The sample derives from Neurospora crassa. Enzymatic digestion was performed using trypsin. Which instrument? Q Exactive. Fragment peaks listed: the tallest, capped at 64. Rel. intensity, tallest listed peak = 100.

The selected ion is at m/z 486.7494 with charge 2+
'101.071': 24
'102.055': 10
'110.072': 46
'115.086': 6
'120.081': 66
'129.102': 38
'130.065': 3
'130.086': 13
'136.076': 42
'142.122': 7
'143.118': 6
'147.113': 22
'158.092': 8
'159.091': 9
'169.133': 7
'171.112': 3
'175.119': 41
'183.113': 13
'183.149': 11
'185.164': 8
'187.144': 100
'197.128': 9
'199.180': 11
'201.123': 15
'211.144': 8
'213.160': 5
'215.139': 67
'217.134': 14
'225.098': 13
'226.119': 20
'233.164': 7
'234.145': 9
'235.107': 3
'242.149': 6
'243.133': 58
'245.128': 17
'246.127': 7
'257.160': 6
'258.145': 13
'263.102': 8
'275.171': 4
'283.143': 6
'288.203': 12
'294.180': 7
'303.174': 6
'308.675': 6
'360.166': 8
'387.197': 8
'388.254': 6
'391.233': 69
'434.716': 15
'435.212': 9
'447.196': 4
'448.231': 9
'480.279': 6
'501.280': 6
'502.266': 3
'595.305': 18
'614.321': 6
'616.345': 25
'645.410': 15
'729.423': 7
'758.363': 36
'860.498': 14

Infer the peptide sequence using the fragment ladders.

The neutral mass calculated from the precursor m/z 486.7494 and charge 2+ is 971.484 Da.

y ladder, starting at 19.018 for water plus a proton, read from the C-terminus:
y1 175.119: +156.101 = R
y2 288.203: +113.084 = L/I
y3 448.231: +160.028 = C(+57.02)
y4 595.305: +147.074 = F
y5 758.363: +163.058 = Y
MH+ exceeds the last y ion by 214.13, corresponding to tentatively L/I + T, order unknown

Putting the steps together: {214.13}YFC(+57.02)LR. This is not a full sequence. Each L may be isoleucine.

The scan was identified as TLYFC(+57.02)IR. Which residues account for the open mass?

214.13 = TL (calculated 214.132)
The whole peptide comes to 971.490 Da, against 971.484 measured.

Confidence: 99%
Peaks accounted for:
  120.081 imm F
  136.076 imm Y
  158.092 y1-17
  175.119 y1
  187.144 a2
  197.128 b2-18
  215.139 b2
  288.203 y2
  448.231 y3
  595.305 y4
  758.363 y5